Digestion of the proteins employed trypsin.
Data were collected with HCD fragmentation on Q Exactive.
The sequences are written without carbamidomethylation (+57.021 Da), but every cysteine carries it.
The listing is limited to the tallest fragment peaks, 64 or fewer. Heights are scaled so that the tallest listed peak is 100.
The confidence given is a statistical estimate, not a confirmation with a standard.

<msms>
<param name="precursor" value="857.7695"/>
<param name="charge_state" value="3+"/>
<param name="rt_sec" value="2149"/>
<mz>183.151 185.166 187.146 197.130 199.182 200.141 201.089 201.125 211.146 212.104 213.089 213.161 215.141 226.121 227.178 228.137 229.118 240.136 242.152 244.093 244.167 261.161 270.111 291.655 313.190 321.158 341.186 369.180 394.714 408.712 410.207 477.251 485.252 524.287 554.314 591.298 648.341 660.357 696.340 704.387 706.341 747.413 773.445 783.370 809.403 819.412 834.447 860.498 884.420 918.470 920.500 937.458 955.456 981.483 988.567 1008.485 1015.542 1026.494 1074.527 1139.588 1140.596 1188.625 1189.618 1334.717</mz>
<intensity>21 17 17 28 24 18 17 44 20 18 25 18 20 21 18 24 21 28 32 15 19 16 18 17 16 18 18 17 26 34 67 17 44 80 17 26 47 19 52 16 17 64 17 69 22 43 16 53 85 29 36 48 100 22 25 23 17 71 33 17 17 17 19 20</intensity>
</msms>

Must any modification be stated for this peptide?
No.

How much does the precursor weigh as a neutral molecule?
With 1.00728 as the proton mass, (m/z − 1.00728) × 3 = 2570.287 Da.

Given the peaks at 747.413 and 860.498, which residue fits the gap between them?
The difference is 113.085, which corresponds to leucine or isoleucine (L/I), residue mass 113.084.

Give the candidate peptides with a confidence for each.
KQEYVVIQAEEDLAATSGDSVYR
Reliability: near certain
Close rivals: none found

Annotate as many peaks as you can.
{"524.287": "y4", "696.340": "y6", "783.370": "y7", "884.420": "y8", "955.456": "y9", "1026.494": "y10", "1139.588": "y11", "648.341": "b5", "747.413": "b6", "860.498": "b7", "321.158": "y2-NH3", "1008.485": "y10-H2O", "240.136": "b2-NH3", "369.180": "b3-NH3", "313.190": "internal IQA", "1140.596": "y11 13C"}